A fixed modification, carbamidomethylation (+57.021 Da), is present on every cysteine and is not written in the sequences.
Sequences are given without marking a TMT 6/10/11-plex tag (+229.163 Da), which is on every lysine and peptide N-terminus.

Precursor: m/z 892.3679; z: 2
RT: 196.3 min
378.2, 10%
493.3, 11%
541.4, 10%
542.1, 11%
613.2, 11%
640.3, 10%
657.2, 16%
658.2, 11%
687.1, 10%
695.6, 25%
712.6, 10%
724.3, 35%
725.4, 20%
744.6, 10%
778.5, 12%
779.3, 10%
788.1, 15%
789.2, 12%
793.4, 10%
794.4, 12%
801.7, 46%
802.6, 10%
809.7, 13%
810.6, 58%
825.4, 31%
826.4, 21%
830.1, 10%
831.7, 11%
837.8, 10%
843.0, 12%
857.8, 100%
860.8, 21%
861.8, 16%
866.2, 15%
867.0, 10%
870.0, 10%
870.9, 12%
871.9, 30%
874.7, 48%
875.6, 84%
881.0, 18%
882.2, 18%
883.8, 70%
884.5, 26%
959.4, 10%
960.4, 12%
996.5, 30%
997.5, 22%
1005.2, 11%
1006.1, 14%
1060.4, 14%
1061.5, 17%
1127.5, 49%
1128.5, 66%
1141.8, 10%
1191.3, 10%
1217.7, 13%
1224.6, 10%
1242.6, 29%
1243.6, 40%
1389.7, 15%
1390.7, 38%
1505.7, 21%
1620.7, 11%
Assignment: YSDETGNMDFDNF - secure
Chemical formula: C74[13C]4H107N16[15N]O29S | Theoretical neutral mass: 1782.7246 Da | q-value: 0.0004 | Precursor neutral mass: 1782.721 Da | Cleavage: one end was not made by the enzyme | Order not fixed by the main ion series: Y1-E4, G6-N7, D11-F13
Assignments: 542.1 = y4, 657.2 = y5, 959.4 = y8, 1060.4 = y9, 724.3 = b4, 825.4 = b5, 996.5 = b7, 1127.5 = b8, 1242.6 = b9, 1389.7 = b10, 378.2 = y3-NH3, 640.3 = y5-NH3, 1224.6 = b9-H2O, 883.8 = prec-H2O++, 725.4 = b4 iso1, 826.4 = b5 iso1, 997.5 = b7 iso1

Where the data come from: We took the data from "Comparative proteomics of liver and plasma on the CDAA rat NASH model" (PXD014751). Sample organism: Rattus norvegicus. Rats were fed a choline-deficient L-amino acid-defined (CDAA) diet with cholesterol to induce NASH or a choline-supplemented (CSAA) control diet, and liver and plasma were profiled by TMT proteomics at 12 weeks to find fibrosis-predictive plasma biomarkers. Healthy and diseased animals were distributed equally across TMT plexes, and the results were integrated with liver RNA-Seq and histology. Experimental condition: strain: Han Wistar (RjHan:WI); time: 12 weeks on diet; diet: CDAA and CSAA animals mixed in one TMT plex. Proteins were digested with trypsin. Measured on Orbitrap Fusion Lumos (CID). Expect fragment mass errors of up to 0.5 m/z.